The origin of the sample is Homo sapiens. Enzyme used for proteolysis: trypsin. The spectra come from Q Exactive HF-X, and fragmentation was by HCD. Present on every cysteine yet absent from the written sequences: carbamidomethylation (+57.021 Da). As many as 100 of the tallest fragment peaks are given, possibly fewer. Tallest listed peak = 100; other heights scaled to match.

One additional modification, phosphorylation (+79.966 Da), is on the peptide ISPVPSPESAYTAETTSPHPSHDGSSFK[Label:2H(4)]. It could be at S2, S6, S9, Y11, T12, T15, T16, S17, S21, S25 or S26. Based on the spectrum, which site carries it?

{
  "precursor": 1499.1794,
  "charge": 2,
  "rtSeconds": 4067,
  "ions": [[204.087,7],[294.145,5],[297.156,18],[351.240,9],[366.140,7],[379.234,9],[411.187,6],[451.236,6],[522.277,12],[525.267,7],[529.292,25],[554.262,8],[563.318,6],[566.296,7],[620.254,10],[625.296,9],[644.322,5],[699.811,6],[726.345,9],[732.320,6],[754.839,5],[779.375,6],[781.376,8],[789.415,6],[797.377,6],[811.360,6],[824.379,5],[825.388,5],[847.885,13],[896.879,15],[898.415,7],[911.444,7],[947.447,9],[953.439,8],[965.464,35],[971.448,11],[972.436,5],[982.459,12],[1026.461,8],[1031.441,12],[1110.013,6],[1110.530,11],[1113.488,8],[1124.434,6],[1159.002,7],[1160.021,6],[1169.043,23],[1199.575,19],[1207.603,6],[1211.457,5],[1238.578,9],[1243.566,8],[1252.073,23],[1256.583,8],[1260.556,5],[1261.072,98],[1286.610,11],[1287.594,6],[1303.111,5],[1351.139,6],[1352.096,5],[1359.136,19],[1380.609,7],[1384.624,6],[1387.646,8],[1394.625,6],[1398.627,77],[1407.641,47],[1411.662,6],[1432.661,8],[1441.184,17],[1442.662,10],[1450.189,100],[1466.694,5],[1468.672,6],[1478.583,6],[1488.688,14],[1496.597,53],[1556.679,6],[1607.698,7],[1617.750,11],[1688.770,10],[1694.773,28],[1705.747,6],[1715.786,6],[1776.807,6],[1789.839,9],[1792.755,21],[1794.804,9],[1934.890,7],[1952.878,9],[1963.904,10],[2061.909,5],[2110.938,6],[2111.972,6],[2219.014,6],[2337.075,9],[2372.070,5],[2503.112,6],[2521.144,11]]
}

Localized to S2: IS[Phospho]PVPSPESAYTAETTSPHPSHDGSSFK[Label:2H(4)]. The signal assigned to y24²⁺ at 1261.072, y26²⁺ at 1359.136 and y24 at 2521.144 is compatible with S2 and not with S6. A fit to y22²⁺ at 1169.043, y24²⁺ at 1261.072 and y26²⁺ at 1359.136 is obtained with S2 and not with S9. The signal assigned to y22²⁺ at 1169.043, y24²⁺ at 1261.072 and y26²⁺ at 1359.136 is compatible with S2 and not with Y11.

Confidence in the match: confident, 98%
Ion assignments: 379.234 (b4-H3PO4), 411.187 (int PSPE), 529.292 (y5), 563.318 (b6-H3PO4), 644.322 (y6), 781.376 (y7), 789.415 (b8-H3PO4), 947.447 (y9-H2O), 965.464 (y9), 1110.530 (b11-H3PO4), 1160.021 (y22-H2O²⁺), 1169.043 (y22²⁺), 1199.575 (y11), 1252.073 (y24-H2O²⁺), 1261.072 (y24²⁺), 1286.610 (y12), 1359.136 (y26²⁺), 1380.609 (b13), 1387.646 (y13), 1411.662 (b14-H3PO4), 1442.662 (y27²⁺), 1450.189 (precursor-H3PO4²⁺), 1488.688 (y14), 1617.750 (y15), 1688.770 (y16), 1789.839 (y17), 1934.890 (b19-H3PO4), 1952.878 (y18), 2110.938 (y20), 2111.972 (b20-H2O), 2337.075 (y22), 2503.112 (y24-H2O), 2521.144 (y24)